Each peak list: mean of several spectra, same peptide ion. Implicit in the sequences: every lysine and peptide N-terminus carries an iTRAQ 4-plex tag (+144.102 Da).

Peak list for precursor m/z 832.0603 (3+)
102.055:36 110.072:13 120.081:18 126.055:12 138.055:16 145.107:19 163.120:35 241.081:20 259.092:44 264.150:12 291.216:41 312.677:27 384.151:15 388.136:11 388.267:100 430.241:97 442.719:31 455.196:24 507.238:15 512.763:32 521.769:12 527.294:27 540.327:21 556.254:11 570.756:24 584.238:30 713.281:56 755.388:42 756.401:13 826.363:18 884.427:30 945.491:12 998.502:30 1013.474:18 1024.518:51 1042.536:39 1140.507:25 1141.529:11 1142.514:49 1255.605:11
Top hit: DVAPPMEEEIVPGNDTTS[Phospho]PK, moderate, 80%; or DVAPPMEEEIVPGNDTT[Phospho]SPK, very low, 10%; or DVAPPMEEEIVPGNDT[Phospho]TSPK, very low, 10%
From protein: Microtubule-associated protein 4 (Map4, P27546)
Residues: 328-347
Protein's organism: Mus musculus
Ion assignments (top candidate):
102.055 36 E immonium
110.072 13 unknown
120.081 18 unknown
126.055 12 unknown
138.055 16 unknown
145.107 19 whole tag
163.120 35 unknown
241.081 20 EE-H2O internal
259.092 44 EE internal
264.150 12 unknown
291.216 41 y1
312.677 27 unknown
384.151 15 PGND internal
388.136 11 EEE internal
388.267 100 y2
430.241 97 b3
442.719 31 unknown
455.196 24 PPME internal
507.238 15 unknown
512.763 32 unknown
521.769 12 y9-H3PO4^2
527.294 27 b4
540.327 21 unknown
556.254 11 unknown
570.756 24 y9^2
584.238 30 PPMEE internal
713.281 56 PPMEEE internal
755.388 42 b6
756.401 13 b6 isotope
826.363 18 unknown
884.427 30 b7
945.491 12 unknown
998.502 30 unknown
1013.474 18 b8
1024.518 51 unknown
1042.536 39 y9-H3PO4
1140.507 25 y9
1141.529 11 y9 isotope
1142.514 49 b9
1255.605 11 b10

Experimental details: Material from Mus musculus was analysed. The peptide ions were fragmented by HCD.